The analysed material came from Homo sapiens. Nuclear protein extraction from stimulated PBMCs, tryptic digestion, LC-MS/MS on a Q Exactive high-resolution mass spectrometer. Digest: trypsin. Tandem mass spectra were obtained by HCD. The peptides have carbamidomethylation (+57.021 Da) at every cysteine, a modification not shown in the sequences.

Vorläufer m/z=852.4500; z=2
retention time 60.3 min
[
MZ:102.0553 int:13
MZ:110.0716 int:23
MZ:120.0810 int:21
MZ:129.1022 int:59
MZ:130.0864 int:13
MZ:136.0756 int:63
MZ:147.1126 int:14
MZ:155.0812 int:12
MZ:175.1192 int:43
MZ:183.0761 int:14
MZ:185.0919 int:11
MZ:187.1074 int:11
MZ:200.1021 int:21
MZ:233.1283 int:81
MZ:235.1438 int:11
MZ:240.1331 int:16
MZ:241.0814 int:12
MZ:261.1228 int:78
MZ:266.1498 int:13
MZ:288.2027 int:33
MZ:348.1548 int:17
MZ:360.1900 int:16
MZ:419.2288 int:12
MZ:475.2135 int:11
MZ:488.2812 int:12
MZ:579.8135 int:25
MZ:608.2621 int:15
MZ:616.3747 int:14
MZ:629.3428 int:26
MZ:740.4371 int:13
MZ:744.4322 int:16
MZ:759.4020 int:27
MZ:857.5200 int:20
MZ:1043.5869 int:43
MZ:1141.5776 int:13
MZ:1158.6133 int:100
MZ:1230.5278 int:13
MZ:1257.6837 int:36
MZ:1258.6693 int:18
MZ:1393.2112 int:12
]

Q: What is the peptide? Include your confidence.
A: VSPYVN(deam)GEIQKAEIR [0.99]

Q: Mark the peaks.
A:
- 175.1192: y_1 +R
- 288.2027: y_2 +I
- 488.2812: y_4 +AE
- 616.3747: y_5 +K
- 744.4322: y_6 +Q
- 857.5200: y_7 +I
- 1043.5869: y_9 +GE
- 1158.6133: y_10 +N(deam)
- 579.8135: y_10++
- 1257.6837: y_11 +V
- 629.3428: y_11++
- 759.4020: y_13++ +PY
- 187.1074: b_2 +VS
- 1141.5776: y_10-NH3
- 266.1498: b_3-H2O
- 185.0919: int(SP)
- 233.1283: int(PY-CO)
- 261.1228: int(PY)
- 348.1548: int(SPY)
- 360.1900: int(PYV)
- 102.0553: immonium E
- 136.0756: immonium Y

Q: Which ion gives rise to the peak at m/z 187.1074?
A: m/z 187.1074 corresponds to b_2, i.e. the first 2 residues (VS), charge 1+.